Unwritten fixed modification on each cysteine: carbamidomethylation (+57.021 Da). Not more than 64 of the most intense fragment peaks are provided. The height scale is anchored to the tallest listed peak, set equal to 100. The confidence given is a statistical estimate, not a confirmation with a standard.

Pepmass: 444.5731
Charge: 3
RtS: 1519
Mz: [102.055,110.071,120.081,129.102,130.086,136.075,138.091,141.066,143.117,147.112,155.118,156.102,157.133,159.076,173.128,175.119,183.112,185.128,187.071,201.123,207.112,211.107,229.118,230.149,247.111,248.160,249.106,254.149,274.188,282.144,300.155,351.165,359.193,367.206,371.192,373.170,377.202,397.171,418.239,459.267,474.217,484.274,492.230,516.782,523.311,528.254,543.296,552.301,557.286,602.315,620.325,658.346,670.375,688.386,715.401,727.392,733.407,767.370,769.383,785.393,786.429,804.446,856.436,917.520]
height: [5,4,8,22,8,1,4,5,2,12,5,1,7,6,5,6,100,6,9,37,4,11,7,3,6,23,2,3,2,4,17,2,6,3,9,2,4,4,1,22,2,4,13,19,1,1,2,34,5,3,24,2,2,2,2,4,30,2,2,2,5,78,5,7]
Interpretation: EVADIALKDETK [0.99]
Modified residues: none
Elemental formula: C57H98N14O22
Calculated monoisotopic mass: 1330.6980 Da
Cleavages seen: 10 of 11
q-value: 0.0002
Protein: phenylalanine--tRNA ligase (SMACR_05125, A0A8S8ZUV8)
Neutral mass: 1330.697 Da
Termini: one end was not made by the enzyme
Matched peaks: y1 = 147.112; y2 = 248.160; y3 = 377.202; y4 = 492.230; y5 = 620.325; y6 = 733.407; y6^2 = 367.206; y7 = 804.446; y8 = 917.520; y8^2 = 459.267; y9^2 = 516.782; y10^2 = 552.301; b2 = 229.118; b3 = 300.155; y1-H2O = 129.102; y1-NH3 = 130.086; y2-H2O = 230.149; y3-H2O = 359.193; y4-H2O = 474.217; y5-H2O = 602.315; y6-H2O = 715.401; y7-H2O = 786.429; y10-H2O^2 = 543.296; b2-H2O = 211.107; b3-H2O = 282.144; b4-H2O = 397.171; a1 = 102.055; a2 = 201.123; int(IA-CO) = 157.133; int(AD-CO) = 159.076; int(IA) = 185.128; int(AD) = 187.071; int(ADIA) = 371.192; int(KDE) = 373.170

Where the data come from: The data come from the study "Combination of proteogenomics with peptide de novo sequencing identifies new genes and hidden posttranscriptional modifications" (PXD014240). Sample species: Sordaria macrospora. The sample: strain: R19027 (wild type); genotype: wild type; genome: PRJNA391581; material: mycelium; time: 7 days; medium: BMM liquid medium; method: trypsin digestion, pH 8. The proteins underwent trypsin digestion.